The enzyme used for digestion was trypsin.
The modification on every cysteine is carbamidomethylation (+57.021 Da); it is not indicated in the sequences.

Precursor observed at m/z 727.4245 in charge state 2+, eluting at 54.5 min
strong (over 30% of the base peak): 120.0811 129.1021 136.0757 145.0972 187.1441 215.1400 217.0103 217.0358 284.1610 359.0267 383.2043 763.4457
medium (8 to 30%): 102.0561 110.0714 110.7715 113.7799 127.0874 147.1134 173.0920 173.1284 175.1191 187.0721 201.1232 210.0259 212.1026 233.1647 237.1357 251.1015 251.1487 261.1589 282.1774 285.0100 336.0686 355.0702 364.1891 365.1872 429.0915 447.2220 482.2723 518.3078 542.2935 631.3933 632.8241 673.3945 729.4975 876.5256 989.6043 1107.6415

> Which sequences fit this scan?
TLSYLLPAIVHIN
Certainty: very strong, 99%

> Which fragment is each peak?
110.07,immonium H
136.08,immonium Y
187.14,a(2)
215.14,b(2)
284.16,b(3)-H2O
364.19,int(LSY)
383.20,y(3)
447.22,b(4)-H2O
482.27,y(4)
518.31,int(PAIVH)
631.39,int(PAIVHI)
673.39,b(6)-H2O
763.45,y(7)
876.53,y(8)
989.60,y(9)

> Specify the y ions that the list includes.
y3, y4, y7, y8 and y9.

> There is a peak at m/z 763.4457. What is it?
The identity of the m/z 763.4457 peak is y(7): the last 7 residues (PAIVHIN), charge 1+.